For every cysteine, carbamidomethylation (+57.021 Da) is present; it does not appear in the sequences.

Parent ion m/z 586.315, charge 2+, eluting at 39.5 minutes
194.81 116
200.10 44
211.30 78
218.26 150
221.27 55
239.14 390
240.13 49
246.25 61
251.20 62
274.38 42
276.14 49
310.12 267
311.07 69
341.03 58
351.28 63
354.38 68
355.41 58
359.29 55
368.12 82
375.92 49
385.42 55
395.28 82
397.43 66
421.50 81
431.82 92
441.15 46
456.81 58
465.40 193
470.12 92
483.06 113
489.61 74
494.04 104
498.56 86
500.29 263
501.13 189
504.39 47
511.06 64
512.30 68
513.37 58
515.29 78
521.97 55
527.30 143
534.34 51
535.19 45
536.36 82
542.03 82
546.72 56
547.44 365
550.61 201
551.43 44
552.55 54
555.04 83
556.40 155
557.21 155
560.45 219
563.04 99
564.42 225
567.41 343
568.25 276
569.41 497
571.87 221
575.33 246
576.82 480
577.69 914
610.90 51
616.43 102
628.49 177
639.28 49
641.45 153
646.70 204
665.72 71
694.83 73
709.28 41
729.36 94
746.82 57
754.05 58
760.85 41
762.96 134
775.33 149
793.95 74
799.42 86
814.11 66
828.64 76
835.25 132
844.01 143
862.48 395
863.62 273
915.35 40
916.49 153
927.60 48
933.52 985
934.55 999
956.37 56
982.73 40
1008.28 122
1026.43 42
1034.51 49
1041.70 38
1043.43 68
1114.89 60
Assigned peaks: {"b2": 239.14, "b3": 310.12, "y7^2": 431.82, "y4": 500.29, "prec-H2O^2": 577.69, "y5": 628.49, "y6": 775.33, "b7": 835.25, "y7": 862.48, "y7 isotope": 863.62, "y8-NH3": 916.49, "y8": 933.52}
Rank 1: THASFQYLAK(+6), probability 0.99
PTMs: a heavy SILAC label on K10
Molecular formula: C48[13C]6H80N14O15
Share of listed intensity explained: 29%
Bond coverage: 6 of 9
Measured neutral mass: 1170.615 Da
Order taken from the database: T1-H2, L8-K10

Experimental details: Biological source: Saccharomyces cerevisiae. Conditions of this sample: run type: fraction series; material: mother cells; time: one synchronized cell cycle from virgin G1 cells; fraction: 21. Protein cleavage by trypsin. Data were collected on LTQ Orbitrap. Fragments were measured at unit resolution, so match them within 0.5 m/z.